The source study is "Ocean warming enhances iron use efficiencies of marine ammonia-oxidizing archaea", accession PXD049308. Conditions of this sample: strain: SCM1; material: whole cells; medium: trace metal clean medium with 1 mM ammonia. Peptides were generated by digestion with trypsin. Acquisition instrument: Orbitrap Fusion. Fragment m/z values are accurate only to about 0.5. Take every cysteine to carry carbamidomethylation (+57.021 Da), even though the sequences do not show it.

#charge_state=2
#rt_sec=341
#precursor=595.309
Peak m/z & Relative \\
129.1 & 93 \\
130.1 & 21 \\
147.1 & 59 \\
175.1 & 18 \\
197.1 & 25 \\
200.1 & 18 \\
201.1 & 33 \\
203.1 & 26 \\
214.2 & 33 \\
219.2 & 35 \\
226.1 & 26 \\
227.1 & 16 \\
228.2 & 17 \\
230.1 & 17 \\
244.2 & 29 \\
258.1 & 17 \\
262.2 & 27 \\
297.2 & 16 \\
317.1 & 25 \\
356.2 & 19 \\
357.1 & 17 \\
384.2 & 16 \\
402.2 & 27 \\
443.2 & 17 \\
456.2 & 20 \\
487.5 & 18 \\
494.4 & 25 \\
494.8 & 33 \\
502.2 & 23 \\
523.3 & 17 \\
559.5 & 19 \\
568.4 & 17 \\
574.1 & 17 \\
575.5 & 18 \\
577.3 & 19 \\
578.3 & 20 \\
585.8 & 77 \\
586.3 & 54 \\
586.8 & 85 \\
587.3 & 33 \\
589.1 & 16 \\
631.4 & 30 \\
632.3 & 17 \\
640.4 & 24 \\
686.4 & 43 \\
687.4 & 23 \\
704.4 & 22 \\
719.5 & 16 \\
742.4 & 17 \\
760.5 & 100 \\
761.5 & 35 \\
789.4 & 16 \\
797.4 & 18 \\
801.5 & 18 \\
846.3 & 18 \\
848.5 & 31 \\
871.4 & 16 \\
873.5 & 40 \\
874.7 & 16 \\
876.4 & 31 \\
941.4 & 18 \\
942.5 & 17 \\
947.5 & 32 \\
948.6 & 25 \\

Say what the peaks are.
mz,ion
147.1,y1
502.2,y4
631.4,y5
760.5,y6
873.5,y7
494.4,y8^2+
203.1,b2
317.1,b3
129.1,y1-H2O
356.2,y3-H2O
742.4,y6-H2O
175.1,a2
402.2,a4
585.8,p-H2O^2+
761.5,y6 M+1
874.7,y7 M+1

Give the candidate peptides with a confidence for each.
1. SDNIEEQVKK (99%)

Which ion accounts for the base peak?
m/z 760.5 is y6: the last 6 residues (EEQVKK), charge 1+.